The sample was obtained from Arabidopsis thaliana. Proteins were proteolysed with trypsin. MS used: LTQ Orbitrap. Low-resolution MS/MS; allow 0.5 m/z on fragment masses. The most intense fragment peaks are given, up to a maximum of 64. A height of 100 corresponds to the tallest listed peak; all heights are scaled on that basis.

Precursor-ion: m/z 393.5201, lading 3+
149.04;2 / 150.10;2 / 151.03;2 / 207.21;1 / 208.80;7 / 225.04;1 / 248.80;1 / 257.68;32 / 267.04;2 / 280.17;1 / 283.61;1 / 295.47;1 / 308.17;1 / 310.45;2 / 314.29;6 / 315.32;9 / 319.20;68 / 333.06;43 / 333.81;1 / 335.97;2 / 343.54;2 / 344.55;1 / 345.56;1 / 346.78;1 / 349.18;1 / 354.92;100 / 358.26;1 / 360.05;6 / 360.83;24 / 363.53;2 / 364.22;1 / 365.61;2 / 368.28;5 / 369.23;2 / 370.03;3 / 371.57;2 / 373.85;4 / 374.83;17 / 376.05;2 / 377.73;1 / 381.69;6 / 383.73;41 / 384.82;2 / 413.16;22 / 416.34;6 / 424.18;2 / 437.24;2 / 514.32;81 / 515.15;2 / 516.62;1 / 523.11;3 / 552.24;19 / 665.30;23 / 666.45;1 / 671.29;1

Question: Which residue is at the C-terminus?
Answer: That is lysine (K).

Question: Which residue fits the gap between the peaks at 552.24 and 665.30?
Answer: It works out to 113.06, which fits leucine or isoleucine (L/I) (residue mass 113.08).

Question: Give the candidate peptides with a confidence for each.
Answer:
- AHVEDITVS(+79.97)K - 0.98

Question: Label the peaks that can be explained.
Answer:
514.32 y4
333.06 b6(2+)
383.73 b7(2+)
257.68 y4(2+)
360.83 precursor-H3PO4(3+)
665.30 b6
413.16 y3
552.24 b5
374.83 b7-H2O(2+)
315.32 y3-H3PO4
416.34 y4-H3PO4
370.03 y9(3+)
424.18 b8-H2O(2+)
515.15 y4+i
666.45 b6+i

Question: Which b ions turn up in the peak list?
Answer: b5, b6 and b7.

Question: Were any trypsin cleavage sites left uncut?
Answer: There are none.

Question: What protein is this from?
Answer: Cation/H(+) antiporter 20 (CHX20, Q9M353), residues 818 to 827 (other genes whose proteins hold it: 1).